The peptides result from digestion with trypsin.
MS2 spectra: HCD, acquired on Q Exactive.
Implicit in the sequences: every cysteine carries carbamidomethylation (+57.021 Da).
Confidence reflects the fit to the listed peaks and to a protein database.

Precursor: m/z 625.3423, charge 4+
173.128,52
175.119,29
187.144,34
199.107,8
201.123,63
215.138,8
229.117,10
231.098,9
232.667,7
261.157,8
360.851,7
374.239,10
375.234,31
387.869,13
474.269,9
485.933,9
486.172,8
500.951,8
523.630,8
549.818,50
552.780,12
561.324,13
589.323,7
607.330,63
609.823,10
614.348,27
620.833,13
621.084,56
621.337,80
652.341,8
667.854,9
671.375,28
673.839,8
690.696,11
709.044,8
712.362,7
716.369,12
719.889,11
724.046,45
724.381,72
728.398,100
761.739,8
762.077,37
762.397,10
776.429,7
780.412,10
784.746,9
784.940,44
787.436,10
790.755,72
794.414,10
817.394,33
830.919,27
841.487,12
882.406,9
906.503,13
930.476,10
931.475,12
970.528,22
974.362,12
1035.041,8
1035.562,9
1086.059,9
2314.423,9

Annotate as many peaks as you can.
175.119 = y1 +R, 375.234 = y3 +VT, 549.818 = y9++, 607.330 = y10++ +D, 671.375 = y11++ +K, 728.398 = y12++ +N, 485.933 = y12+++, 784.940 = y13++ +L, 523.630 = y13+++, 841.487 = y14++ +L, 561.324 = y14+++, 970.528 = y16++ +EE, 1035.041 = y17++ +E, 724.046 = y18+++ +T, 761.739 = y19+++ +I, 790.755 = y20+++ +S, 817.394 = b7, 930.476 = b8 +L, 719.889 = y12-NH3++, 776.429 = y13-NH3++, 199.107 = b2-NH3, 620.833 = precursor-H2O++++, 621.084 = precursor-NH3++++, 173.128 = internal SI-CO, 187.144 = internal IT-CO, 201.123 = internal SI, 215.138 = internal IT, 229.117 = internal DI, 231.098 = internal TE, 621.337 = precursor-NH3++++ isotope, 724.381 = y18+++ isotope, 931.475 = b8 isotope

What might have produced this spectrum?
#1 KSITEEELLNKDIIRPEDVTR	confident, 99%

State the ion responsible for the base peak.
At m/z 728.398 the ion is y12++, which denotes the last 12 residues (NKDIIRPEDVTR), charge 2+.

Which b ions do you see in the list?
b7 and b8.